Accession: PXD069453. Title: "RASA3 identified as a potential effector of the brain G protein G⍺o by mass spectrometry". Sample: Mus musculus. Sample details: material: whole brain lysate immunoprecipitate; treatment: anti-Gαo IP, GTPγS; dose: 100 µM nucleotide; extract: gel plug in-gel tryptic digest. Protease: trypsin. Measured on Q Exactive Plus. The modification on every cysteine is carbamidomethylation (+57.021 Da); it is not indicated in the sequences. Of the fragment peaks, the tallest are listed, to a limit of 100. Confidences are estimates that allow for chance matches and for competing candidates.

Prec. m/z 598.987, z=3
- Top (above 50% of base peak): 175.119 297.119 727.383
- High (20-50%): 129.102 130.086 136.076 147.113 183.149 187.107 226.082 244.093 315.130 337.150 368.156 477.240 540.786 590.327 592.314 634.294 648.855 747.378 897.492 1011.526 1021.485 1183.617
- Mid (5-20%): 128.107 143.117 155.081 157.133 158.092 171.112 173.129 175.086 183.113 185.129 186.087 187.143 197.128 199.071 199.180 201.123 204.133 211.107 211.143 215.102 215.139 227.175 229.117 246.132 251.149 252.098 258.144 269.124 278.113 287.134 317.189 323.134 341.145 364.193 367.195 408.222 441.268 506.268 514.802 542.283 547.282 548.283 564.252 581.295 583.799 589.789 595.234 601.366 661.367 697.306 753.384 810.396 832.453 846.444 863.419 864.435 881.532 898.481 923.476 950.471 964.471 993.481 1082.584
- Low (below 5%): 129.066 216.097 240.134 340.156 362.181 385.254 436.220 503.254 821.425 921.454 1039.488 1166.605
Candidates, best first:
1. ENAALLTANGLHLSQSR: firm, 99%
Modified residues: none | Molecular formula: C75H127N25O26 | Share of listed intensity explained: 39% | Cleavages seen: 11 of 16 | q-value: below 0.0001 | Source protein: Synaptopodin (Synpo, Q8CC35) | Species: Mus musculus | Residues whose order the peaks leave open: E1-N2, A4-L5, G10-L11, S14-S16
Assigned peaks:
158.092 y1-NH3
175.119 y1
216.097 a2
226.082 b2-H2O
244.093 b2
287.134 a3
297.119 b3-H2O
315.130 b3
364.193 y6^2+
368.156 b4-H2O
477.240 y4
506.268 y9^2+
583.799 y11-NH3^2+
590.327 y5
592.314 y11^2+
648.855 y12^2+
727.383 y6
897.492 y8
1011.526 y9
1082.584 y10
1166.605 y11-NH3
1183.617 y11